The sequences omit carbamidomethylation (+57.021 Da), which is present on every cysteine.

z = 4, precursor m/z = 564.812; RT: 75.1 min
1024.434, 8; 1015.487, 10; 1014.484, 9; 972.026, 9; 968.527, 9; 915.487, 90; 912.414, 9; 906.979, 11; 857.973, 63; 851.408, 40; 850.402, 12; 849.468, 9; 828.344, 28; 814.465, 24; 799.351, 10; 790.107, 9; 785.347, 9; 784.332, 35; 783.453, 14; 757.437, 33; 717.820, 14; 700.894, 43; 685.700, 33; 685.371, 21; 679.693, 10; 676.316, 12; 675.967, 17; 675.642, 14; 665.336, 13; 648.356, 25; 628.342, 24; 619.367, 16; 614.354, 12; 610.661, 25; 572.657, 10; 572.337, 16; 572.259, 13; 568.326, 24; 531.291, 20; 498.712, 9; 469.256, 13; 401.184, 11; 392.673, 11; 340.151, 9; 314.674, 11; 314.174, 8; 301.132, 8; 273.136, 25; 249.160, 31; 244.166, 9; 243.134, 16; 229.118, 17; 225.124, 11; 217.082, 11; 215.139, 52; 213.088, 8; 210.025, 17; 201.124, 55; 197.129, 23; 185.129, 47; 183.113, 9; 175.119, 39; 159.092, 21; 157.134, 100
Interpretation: ALELDSNLYRIGQSKVFFR
Chance of being right: 99%
PTMs: none
Molecular formula: C103H162N28O29
Share of listed intensity explained: 55%
Cleavages seen: 13 of 18
Protein: Myosin-9 (MYH9, P35579)
Residues: 746-764
Taxon: Homo sapiens
Fragment ions: [(157.134, "a_2"), (175.119, "y_1"), (185.129, "b_2"), (201.124, "LD-CO internal"), (215.139, "LE-CO internal"), (225.124, "LE-H2O internal"), (229.118, "LD internal"), (243.134, "LE internal"), (314.174, "b_3"), (469.256, "y_3"), (568.326, "y_4"), (610.661, "y_15+++"), (619.367, "y_10++"), (648.356, "y_16+++"), (700.894, "y_11++"), (757.437, "y_12++"), (783.453, "y_6"), (814.465, "y_13++"), (849.468, "y_14-NH3++"), (857.973, "y_14++"), (906.979, "y_15-NH3++"), (915.487, "y_15++"), (968.527, "y_8"), (972.026, "y_16++")]

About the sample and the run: Sample organism: Homo sapiens. Conditions of this sample: material: lung tissue; clinical group: adjacent non-malignant lung tissue; method: nanoLC-MS/MS, Q Exactive Plus, data-dependent, label-free. The proteins underwent trypsin digestion. For these spectra the fragmentation method was HCD.